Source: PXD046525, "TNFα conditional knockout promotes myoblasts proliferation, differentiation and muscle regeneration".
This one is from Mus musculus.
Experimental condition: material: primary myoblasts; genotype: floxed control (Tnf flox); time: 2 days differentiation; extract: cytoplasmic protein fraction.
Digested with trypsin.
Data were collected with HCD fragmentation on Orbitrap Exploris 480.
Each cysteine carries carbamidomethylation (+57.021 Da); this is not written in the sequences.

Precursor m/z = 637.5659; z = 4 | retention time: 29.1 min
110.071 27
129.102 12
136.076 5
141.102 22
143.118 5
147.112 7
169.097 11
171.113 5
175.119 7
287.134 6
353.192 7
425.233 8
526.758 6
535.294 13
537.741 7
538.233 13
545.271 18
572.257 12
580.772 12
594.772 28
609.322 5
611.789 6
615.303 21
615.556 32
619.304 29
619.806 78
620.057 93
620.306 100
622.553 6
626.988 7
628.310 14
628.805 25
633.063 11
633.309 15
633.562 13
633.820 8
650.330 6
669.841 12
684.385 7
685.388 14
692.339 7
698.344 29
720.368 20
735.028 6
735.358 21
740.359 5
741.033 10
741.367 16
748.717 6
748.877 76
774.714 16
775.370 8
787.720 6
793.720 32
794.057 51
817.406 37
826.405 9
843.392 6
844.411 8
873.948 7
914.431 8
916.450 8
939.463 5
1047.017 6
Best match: APGTQGSAMLHGTGPDNVERPEVAR, 0.99
Elemental formula: C105H171N35O37S
Theoretical neutral mass: 2546.2296 Da
Bonds covered: 14 of 24
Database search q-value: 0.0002
Protein match: Rho guanine nucleotide exchange factor 18 (Arhgef18, Q6P9R4)
Measured neutral mass: 2546.234 Da
Order not fixed by the main ion series: G6-S7, G14-D16, N17-A24
Assignments:
m/z 110.071: imm. H
m/z 141.102: a2
m/z 169.097: b2
m/z 175.119: y1
m/z 287.134: int. GTQ
m/z 535.294: y9^2
m/z 545.271: y15^3
m/z 619.806: y24^4
m/z 620.057: y24^4 isotope
m/z 620.306: y24^4 2nd isotope
m/z 633.063: prec-H2O^4
m/z 633.309: prec-NH3^4
m/z 633.562: prec-NH3^4 isotope
m/z 650.330: y18^3
m/z 669.841: y12^2
m/z 698.344: y20^3
m/z 720.368: y13^2
m/z 740.359: y14-NH3^2
m/z 741.033: y21^3
m/z 741.367: y21^3 isotope
m/z 748.877: y14^2
m/z 774.714: y22^3
m/z 793.720: y23^3
m/z 794.057: y23^3 isotope
m/z 817.406: y15^2
m/z 873.948: y16^2
m/z 914.431: b10
m/z 939.463: y17^2
m/z 1047.017: y20^2